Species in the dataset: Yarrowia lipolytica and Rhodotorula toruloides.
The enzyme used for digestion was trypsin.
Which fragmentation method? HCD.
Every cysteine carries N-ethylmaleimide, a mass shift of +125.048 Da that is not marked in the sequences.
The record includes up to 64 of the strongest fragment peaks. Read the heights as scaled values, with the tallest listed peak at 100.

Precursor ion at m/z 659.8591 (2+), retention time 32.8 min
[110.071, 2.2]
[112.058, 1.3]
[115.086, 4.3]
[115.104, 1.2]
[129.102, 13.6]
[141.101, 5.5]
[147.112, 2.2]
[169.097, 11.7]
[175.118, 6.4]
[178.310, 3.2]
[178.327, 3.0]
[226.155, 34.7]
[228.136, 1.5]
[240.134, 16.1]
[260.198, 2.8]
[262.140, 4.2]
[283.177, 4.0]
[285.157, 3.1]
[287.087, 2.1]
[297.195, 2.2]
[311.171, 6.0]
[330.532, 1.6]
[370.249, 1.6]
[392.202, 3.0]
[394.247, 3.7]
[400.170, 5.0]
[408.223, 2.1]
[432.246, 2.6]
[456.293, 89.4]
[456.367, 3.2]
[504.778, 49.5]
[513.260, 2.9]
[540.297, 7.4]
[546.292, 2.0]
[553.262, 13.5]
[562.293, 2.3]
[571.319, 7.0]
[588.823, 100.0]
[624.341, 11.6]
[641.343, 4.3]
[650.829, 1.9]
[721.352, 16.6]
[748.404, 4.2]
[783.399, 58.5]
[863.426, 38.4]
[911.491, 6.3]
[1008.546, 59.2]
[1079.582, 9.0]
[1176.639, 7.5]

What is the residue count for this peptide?
Peptide length = 13 residues.

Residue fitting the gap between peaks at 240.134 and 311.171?
The gap is 71.037, which matches alanine (A), residue mass 71.037.

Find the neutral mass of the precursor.
(m/z − 1.00728) × 2 = 1317.704 Da.

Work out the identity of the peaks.
588.823: y(11)(2+) | 456.293: y(4) | 1008.546: y(9) | 783.399: y(7) | 504.778: y(9)(2+) | 863.426: b(9) | 226.155: internal-PK | 240.134: b(3) | 553.262: internal-PKPDD | 169.097: internal-AP | 624.341: y(12)(2+) | 1079.582: y(10) | 1176.639: y(11) | 540.297: y(10)(2+) | 571.319: y(5) | 175.118: y(1) | 911.491: y(8) | 311.171: b(4) | 141.101: internal-AP-CO | 115.086: a(2) | 748.404: b(8) | 283.177: a(4) | 394.247: internal-PAPK | 392.202: y(7)(2+) | 408.223: b(5)

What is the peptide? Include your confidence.
AAPAPKPDDPLAR - confident

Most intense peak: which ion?
m/z 588.823 is assigned as y(11)(2+), that is, the last 11 residues (PAPKPDDPLAR), charge 2+.

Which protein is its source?
Proteophosphoglycan ppg4 (AAT19DRAFT_8374, A0A2T0AH28, Rhodotorula toruloides), residues 515 to 527 (not unique: other genes encoding it, 1).

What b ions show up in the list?
b3, b4, b5, b8 and b9.

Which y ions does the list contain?
y1, y4, y5, y7, y8, y9, y10, y11 and y12.